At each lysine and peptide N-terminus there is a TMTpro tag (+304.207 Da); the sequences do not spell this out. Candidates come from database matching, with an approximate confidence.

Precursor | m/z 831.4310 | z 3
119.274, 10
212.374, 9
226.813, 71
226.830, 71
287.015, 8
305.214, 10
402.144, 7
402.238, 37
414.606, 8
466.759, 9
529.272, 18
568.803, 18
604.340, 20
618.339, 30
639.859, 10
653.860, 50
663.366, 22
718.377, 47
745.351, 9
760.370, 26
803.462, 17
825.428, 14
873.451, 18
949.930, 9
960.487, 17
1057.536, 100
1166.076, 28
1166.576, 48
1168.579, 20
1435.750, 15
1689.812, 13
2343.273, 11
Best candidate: NRIDEFGVAEPSISQQGANR
Estimated probability: 0.90
Mods: only the fixed ones
Molecular formula: C99[13C]7H171N31[15N]2O36
Error: -1.1 ppm
Intensity explained: 55%
Precursor neutral mass: 2491.271 Da
Order not fixed by the main ion series: N1-D4, F6-G7, S14-R20
Peak identities: cleaved tag = 305.214 | b4 2+ = 402.238 | b5 2+ = 466.759 | y10 2+ = 529.272 | b7 2+ = 568.803 | b8 2+ = 618.339 | b9 2+ = 653.860 | b10 2+ = 718.377 | y7 = 760.370 | b4 = 803.462 | precursor-H2O 3+ = 825.428 | y8 = 873.451 | y9 = 960.487 | y10 = 1057.536 | b10 = 1435.750 | y16 = 1689.812

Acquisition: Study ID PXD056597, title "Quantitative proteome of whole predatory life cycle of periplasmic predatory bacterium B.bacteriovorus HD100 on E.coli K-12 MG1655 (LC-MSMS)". Origin (species): Bdellovibrio bacteriovorus HD100. Conditions of this sample: strain: HD100 and K-12 MG1655; material: cell pellet; genotype: wild type; medium: Ca/HEPES buffer. Cleavage enzyme: trypsin. Acquisition instrument: Orbitrap Fusion Lumos.